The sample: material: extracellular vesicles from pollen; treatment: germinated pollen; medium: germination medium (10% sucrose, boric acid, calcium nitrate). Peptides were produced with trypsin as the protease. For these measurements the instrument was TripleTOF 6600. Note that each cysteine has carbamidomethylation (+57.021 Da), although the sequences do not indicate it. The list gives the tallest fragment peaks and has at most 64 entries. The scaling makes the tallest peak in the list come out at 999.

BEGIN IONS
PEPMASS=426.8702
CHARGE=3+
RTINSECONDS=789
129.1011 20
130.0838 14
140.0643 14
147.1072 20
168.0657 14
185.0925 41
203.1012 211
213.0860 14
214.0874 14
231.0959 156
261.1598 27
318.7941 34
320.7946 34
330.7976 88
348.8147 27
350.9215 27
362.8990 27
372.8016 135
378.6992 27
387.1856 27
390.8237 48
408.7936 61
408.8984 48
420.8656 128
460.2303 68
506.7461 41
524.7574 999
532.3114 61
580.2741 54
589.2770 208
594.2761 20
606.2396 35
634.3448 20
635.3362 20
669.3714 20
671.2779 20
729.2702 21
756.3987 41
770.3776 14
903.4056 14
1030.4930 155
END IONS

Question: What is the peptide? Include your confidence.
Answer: TEEYSHTAVNK
Assignment confidence: 99%

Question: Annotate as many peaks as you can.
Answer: 261.1598: y2, 532.3114: y5, 669.3714: y6, 756.3987: y7, 378.6992: y7++, 460.2303: y8++, 524.7574: y9++, 589.2770: y10++, 231.0959: b2, 129.1011: y1-H2O, 130.0838: y1-NH3, 1030.4930: y9-H2O, 580.2741: y10-H2O++, 213.0860: b2-H2O, 729.2702: b6-H2O, 203.1012: a2, 420.8656: precursor-H2O+++

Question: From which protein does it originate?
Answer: Alkaline/neutral invertase (CEY00_Acc15916, A0A2R6QP24), residues 412 to 422; the same sequence is also encoded elsewhere (other genes: 9).